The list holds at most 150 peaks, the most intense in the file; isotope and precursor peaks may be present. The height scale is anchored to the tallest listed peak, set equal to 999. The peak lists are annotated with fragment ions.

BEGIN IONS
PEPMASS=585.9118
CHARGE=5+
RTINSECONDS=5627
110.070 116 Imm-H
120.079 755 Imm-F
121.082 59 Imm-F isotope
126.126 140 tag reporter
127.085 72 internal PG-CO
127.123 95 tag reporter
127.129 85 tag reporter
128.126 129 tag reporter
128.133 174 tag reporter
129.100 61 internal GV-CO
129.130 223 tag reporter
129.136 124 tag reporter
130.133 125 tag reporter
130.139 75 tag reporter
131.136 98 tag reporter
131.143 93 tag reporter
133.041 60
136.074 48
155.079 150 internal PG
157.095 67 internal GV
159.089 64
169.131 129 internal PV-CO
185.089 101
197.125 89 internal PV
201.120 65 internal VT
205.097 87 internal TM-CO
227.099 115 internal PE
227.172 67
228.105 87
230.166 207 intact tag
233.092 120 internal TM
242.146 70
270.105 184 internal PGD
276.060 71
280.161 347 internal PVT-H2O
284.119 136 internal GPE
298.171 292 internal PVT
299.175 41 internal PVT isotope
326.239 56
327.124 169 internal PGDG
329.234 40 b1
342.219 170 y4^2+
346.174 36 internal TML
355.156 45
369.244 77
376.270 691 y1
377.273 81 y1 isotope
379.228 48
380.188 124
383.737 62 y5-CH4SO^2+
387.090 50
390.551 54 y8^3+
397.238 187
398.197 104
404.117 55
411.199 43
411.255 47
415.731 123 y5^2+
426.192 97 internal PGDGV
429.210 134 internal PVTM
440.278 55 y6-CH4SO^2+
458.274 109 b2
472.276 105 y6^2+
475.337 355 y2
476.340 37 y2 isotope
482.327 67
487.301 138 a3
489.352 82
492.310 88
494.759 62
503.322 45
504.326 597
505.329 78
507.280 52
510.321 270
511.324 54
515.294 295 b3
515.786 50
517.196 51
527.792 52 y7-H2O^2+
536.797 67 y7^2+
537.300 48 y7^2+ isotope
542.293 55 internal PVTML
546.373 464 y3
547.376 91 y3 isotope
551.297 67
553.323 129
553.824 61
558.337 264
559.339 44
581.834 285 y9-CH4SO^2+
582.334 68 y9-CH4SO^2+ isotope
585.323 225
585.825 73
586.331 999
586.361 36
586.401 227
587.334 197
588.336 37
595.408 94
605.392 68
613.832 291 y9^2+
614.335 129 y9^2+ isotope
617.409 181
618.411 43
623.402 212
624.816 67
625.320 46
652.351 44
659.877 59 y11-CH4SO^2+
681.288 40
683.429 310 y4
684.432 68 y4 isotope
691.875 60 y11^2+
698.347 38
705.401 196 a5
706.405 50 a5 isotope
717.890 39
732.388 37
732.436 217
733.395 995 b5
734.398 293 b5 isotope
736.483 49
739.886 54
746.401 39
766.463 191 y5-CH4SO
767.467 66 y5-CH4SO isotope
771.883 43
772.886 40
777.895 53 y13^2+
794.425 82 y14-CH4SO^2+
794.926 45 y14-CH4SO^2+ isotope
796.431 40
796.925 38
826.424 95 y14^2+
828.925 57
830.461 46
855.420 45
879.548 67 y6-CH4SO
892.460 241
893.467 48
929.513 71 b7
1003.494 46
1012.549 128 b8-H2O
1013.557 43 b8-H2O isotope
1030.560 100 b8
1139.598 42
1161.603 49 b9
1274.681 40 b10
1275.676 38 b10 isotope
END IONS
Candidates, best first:
1. [TMT6plex]-VEGAFPVTMLPGDGVGPELM[Oxidation]HAVK[TMT6plex]	99%
Modified residues: a TMT 6/10/11-plex tag on the N-terminus, oxidation on M20 and a TMT 6/10/11-plex tag on K24 | Formula: C126[13C]8H215N29[15N]2O37S2 | Calculated monoisotopic mass: 2924.5546 Da | Precursor error: -10.9 ppm | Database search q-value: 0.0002 | Protein's organism: Mus musculus | Measured neutral mass: 2924.523 Da

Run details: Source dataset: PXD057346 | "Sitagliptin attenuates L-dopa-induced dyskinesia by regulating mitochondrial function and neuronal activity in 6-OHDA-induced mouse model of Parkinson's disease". This sample is of Mus musculus origin. Recorded for this sample: run type: fraction series; material: striatum; mixed conditions: vehicle + L-dopa and sitagliptin + L-dopa; fraction: fraction 09. The digestion used trypsin. Instrument: Orbitrap Exploris 240; fragmentation: HCD.